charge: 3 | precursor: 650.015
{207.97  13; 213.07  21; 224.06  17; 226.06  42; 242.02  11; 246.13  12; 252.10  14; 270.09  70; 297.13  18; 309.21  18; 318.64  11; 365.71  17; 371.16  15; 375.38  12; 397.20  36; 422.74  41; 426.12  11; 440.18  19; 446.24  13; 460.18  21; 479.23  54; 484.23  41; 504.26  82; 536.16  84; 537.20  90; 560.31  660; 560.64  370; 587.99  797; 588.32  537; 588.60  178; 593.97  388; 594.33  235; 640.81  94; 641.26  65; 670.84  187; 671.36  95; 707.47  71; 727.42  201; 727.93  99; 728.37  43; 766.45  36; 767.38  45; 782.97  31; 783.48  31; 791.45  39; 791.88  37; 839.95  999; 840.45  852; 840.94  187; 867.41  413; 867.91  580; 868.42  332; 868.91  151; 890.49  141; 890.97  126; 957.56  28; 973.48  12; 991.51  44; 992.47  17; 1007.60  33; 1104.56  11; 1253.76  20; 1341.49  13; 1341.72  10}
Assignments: 270.09 b3; 422.74 y8^2+; 479.23 y9^2+; 560.31 y16^3+; 593.97 y17^3+; 670.84 y13^2+; 707.47 y7; 727.42 y14^2+; 791.45 y15^2+; 839.95 y16^2+; 890.49 y17^2+; 957.56 y9; 991.51 b10; 992.47 b10 M+1; 1104.56 b11; 1253.76 y12
Match: APTPQLSPAQLHDFAGAVK
Confidence in the match: 0.99
Other possibilities: -
PTMs: none
Bonds covered: 9 of 18
Taxon: Acidithiobacillus caldus
Peptide ends: one end was not made by the enzyme
Residues the ladder does not order: A1-P2, P8-Q10, D13-K19

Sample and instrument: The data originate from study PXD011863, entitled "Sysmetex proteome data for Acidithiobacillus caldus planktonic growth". This sample is of Acidithiobacillus caldus origin. Recorded for this sample: material: planktonic cells. Proteins were subjected to digestion with trypsin. Measurements were performed with LTQ Orbitrap Elite as the instrument. MS2 resolution: low (0.5 m/z tolerance).